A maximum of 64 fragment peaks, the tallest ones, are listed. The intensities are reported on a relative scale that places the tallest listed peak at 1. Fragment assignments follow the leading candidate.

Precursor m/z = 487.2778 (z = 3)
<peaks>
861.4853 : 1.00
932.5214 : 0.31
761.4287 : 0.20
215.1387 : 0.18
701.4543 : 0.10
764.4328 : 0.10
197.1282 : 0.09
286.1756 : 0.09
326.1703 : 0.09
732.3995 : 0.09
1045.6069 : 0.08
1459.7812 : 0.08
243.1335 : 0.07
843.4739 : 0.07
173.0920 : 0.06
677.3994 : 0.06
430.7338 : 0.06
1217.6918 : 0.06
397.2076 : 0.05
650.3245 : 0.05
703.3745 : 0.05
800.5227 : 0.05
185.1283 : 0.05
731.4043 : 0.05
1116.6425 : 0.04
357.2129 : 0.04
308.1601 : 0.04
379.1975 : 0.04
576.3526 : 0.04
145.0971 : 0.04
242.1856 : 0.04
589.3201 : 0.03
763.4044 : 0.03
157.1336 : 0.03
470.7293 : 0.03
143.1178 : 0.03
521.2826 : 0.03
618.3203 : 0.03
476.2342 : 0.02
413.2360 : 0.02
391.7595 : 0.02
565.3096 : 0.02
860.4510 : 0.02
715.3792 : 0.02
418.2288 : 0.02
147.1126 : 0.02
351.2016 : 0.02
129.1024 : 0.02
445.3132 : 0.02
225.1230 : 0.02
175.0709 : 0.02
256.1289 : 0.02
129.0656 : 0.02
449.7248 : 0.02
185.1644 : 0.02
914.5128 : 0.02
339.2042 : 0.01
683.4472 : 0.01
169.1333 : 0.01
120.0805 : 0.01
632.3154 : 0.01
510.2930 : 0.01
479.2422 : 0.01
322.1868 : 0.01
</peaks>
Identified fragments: 129.10 (y1-H2O), 145.10 (int(TA-CO)), 147.11 (y1), 157.13 (int(AL-CO)), 173.09 (int(TA)), 185.13 (int(AL)), 215.14 (a2), 225.12 (b2-H2O), 242.19 (y2-H2O), 243.13 (b2), 256.13 (int(APS)), 286.18 (int(ITA)), 326.17 (b3-H2O), 339.20 (y5++), 357.21 (int(TALA)), 397.21 (b4-H2O), 445.31 (y3), 510.29 (b5-H2O), 576.35 (y4), 677.40 (y5), 715.38 (int(PSTMK(cam)I)), 764.43 (y6), 843.47 (y7-H2O), 861.49 (y7), 914.51 (y8-H2O), 932.52 (y8), 1045.61 (y9), 1116.64 (y10), 1217.69 (y11)
Plausible peptides:
#1 EITALAPSTMK(cam)IK, 70%
#2 EITALAPSTM(cam)KIK, 5%
#3 other, 25%
Positional isomers that this scan does not fully resolve.
Measured neutral mass: 1458.812 Da

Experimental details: Organism(s): Mus musculus. Experimental condition: material: CD4+ effector T cells; extract: Strep-Tactin affinity purification of PD-1 complexes. Proteins were digested with trypsin. Measured on Orbitrap Fusion Lumos. Where isotope peaks gave a fragment's charge, it was converted to its singly charged m/z.